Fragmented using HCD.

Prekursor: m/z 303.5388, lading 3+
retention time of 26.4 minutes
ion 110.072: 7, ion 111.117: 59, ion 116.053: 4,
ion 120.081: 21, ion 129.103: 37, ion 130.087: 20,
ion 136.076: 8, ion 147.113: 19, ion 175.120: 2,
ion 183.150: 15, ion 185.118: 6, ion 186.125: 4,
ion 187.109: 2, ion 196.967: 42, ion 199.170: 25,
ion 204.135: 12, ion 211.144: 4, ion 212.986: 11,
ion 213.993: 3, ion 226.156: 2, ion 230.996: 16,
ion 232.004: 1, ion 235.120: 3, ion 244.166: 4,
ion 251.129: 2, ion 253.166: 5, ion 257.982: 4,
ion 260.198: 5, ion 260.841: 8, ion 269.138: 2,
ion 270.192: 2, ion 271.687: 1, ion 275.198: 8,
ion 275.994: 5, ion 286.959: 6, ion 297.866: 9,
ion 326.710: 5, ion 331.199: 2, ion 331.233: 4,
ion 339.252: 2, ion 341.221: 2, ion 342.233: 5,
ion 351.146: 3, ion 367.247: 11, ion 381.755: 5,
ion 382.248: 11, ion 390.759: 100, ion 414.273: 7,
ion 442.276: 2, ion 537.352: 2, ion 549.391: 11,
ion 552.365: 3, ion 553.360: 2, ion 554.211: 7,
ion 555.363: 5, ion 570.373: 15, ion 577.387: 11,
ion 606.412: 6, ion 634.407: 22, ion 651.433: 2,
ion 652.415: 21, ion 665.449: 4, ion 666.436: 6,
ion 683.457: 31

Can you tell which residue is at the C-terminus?
It is lysine (K).

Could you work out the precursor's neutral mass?
A neutral mass of 907.595 Da follows from (m/z − 1.00728) × 3.

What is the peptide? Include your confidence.
KPLRPLGK
Probability correct: 90%

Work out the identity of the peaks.
129.103 = y1-H2O, 130.087 = y1-NH3, 147.113 = y1, 186.125 = y2-H2O, 187.109 = y2-NH3, 204.135 = y2, 226.156 = b2, 260.841 = y7 3+, 297.866 = prec-NH3 3+, 342.233 = y6 2+, 367.247 = int(PLR), 381.755 = b7 2+, 382.248 = y7-NH3 2+, 390.759 = y7 2+, 414.273 = y4, 570.373 = y5, 577.387 = int(PLRPL), 634.407 = int(PLRPLG), 666.436 = y6-NH3, 683.457 = y6